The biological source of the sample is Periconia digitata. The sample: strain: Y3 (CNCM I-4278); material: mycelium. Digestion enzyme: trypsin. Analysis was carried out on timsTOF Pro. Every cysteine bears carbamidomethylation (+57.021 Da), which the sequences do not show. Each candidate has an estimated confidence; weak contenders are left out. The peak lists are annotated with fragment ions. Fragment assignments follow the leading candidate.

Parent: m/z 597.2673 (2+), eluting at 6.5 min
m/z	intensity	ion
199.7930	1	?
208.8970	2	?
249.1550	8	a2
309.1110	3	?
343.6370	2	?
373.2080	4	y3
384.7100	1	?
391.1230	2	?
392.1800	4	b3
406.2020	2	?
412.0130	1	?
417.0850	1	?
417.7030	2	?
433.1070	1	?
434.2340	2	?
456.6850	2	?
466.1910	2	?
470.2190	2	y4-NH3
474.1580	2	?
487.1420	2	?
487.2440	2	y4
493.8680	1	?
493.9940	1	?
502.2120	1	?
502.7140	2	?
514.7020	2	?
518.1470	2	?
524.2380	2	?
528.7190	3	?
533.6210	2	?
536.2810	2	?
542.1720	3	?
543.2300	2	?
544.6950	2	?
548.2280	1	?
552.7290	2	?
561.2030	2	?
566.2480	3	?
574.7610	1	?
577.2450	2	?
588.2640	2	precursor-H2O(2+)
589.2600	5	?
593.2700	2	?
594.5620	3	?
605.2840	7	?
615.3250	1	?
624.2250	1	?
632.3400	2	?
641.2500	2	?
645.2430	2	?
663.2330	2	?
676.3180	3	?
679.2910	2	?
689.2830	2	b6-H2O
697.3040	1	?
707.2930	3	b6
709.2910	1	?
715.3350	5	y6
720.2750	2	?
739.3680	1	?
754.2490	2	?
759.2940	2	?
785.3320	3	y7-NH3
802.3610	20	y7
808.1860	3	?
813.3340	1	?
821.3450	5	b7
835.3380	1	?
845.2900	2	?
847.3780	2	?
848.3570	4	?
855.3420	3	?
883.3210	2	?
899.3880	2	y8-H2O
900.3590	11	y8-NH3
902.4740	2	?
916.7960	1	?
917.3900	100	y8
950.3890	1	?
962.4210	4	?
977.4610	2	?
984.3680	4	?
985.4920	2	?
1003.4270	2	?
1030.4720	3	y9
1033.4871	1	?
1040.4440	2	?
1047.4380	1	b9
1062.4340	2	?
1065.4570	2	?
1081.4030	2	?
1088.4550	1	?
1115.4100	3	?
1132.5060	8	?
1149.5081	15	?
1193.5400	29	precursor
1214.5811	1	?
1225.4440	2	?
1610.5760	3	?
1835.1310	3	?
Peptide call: YIDSNNNPEK
ID confidence: confident
Not ruled out: none close
Elemental formula: C50H76N14O20; Explained intensity: 53%; Bond coverage: 7 of 9; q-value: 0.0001; Source protein: Clathrin heavy chain (PDIGIT_LOCUS14676, A0A9W4XRF2); Residues: 893-902; Species: Periconia digitata; Peptide ends: one end was not made by the enzyme; Residues the ladder does not order: P8-E9